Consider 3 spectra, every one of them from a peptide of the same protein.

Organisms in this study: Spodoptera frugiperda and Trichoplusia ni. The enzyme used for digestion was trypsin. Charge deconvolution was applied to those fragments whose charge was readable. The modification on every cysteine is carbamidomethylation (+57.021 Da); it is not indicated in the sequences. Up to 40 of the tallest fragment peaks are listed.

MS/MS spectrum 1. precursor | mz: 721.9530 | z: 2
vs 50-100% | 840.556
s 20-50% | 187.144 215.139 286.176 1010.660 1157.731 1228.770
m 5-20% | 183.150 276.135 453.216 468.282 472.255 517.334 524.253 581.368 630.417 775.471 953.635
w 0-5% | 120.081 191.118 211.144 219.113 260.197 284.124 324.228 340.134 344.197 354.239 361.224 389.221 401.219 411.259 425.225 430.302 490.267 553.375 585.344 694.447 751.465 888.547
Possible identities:
1) TLAFGLPILSGILK | confident
Assignments:
| m/z | ion |
|---|---|
| 120.081 | immonium F |
| 183.150 | internal LP-28 |
| 187.144 | a2 |
| 191.118 | internal AF-28 |
| 211.144 | internal LP |
| 215.139 | b2 |
| 219.113 | internal AF |
| 260.197 | y2 |
| 276.135 | internal AFG |
| 286.176 | b3 |
| 324.228 | internal LPI |
| 389.221 | internal LAFG |
| 411.259 | internal PILS |
| 430.302 | y4 |
| 468.282 | internal PILSG |
| 472.255 | b5-18 |
| 490.267 | b5 |
| 517.334 | y5 |
| 581.368 | internal PILSGI |
| 585.344 | b6-18 |
| 630.417 | y6 |
| 840.556 | y8 |
| 953.635 | y9 |
| 1010.660 | y10 |
| 1157.731 | y11 |
| 1228.770 | y12 |

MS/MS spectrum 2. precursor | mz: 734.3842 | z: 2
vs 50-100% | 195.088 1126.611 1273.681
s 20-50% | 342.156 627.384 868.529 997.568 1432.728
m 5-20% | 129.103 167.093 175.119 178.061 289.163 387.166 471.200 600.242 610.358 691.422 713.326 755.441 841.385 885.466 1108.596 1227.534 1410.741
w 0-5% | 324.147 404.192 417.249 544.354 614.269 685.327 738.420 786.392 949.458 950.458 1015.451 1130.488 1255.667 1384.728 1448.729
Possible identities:
1) GHFEELQPLLER | confident
Assignments:
| m/z | ion |
|---|---|
| 167.093 | a2 |
| 175.119 | y1 |
| 195.088 | b2 |
| 324.147 | b3-18 |
| 342.156 | b3 |
| 417.249 | y3 |
| 471.200 | b4 |
| 600.242 | b5 |
| 610.358 | y5-17 |
| 627.384 | y5 |
| 685.327 | a6 |
| 713.326 | b6 |
| 738.420 | y6-17 |
| 755.441 | y6 |
| 841.385 | b7 |
| 868.529 | y7 |
| 997.568 | y8 |
| 1108.596 | y9-18 |
| 1126.611 | y9 |
| 1255.667 | y10-18 |
| 1273.681 | y10 |
| 1410.741 | y11 |

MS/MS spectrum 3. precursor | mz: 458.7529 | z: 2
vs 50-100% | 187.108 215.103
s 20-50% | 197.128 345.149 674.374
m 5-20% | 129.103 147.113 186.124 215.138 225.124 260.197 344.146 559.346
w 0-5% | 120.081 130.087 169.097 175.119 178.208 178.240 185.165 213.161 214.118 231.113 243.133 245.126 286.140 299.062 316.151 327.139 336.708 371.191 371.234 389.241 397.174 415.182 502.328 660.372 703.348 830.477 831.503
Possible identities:
1) ELDGLELK | confident
Assignments:
| m/z | ion |
|---|---|
| 129.103 | y1-18 |
| 130.087 | y1-17 |
| 147.113 | y1 |
| 215.138 | a2 |
| 225.124 | b2-18 |
| 243.133 | b2 |
| 260.197 | y2 |
| 286.140 | internal LDG |
| 371.234 | y3-18 |
| 389.241 | y3 |
| 397.174 | b4-18 |
| 415.182 | b4 |
| 502.328 | y4 |
| 559.346 | y5 |
| 674.374 | y6 |

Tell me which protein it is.
ATP-dependent RNA helicase (LOC113494392, A0A7E5VJX9, Trichoplusia ni).

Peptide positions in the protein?
TLAFGLPILSGILK (219-232), GHFEELQPLLER (551-562), ELDGLELK (816-823).

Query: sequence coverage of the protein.
Coverage by residue: 34 of 941 (4%).